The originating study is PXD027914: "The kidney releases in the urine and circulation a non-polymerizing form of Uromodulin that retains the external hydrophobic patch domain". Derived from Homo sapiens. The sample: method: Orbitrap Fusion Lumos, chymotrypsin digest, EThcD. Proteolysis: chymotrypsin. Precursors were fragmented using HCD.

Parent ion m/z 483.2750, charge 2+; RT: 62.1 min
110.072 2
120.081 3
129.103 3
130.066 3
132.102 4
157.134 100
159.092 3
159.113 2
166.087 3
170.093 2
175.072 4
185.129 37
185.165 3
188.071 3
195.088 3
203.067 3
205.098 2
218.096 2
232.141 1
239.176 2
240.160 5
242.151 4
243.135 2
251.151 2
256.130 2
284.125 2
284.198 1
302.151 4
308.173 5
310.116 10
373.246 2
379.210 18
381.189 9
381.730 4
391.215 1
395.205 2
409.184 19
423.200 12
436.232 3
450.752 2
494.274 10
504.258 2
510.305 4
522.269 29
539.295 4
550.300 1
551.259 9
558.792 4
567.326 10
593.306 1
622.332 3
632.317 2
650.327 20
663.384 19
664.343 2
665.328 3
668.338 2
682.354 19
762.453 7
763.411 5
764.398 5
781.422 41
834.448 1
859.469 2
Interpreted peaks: 132.102 [y1], 373.246 [y3], 510.305 [y4], 567.326 [y5], 682.354 [y6], 781.422 [y7], 391.215 [y7^2], 185.129 [b2], 284.198 [b3], 593.306 [b6], 834.448 [b8], 242.151 [y2-H2O], 243.135 [y2-NH3], 550.300 [y5-NH3], 664.343 [y6-H2O], 665.328 [y6-NH3], 763.411 [y7-H2O], 764.398 [y7-NH3], 157.134 [a2], 195.088 [GH internal], 251.151 [HL internal], 308.173 [GHL internal], 310.116 [DGH internal], 379.210 [HLQ internal], 409.184 [VDGH internal], 423.200 [DGHL internal], 436.232 [GHLQ internal], 110.072 [immonium H]
Best hit: AIVDGHLQL
Match confidence: 99%
Not ruled out: none
Mods: none; Mass error: +1.3 ppm; Matched intensity: 64%; Bonds covered: 6 of 8; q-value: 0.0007; Protein: Agrin (AGRN, O00468); Position in protein: 1945-1953; Protein's organism: Homo sapiens; Neutral mass: 964.535 Da; Stretches of unproven order: A1-I2, L7-Q8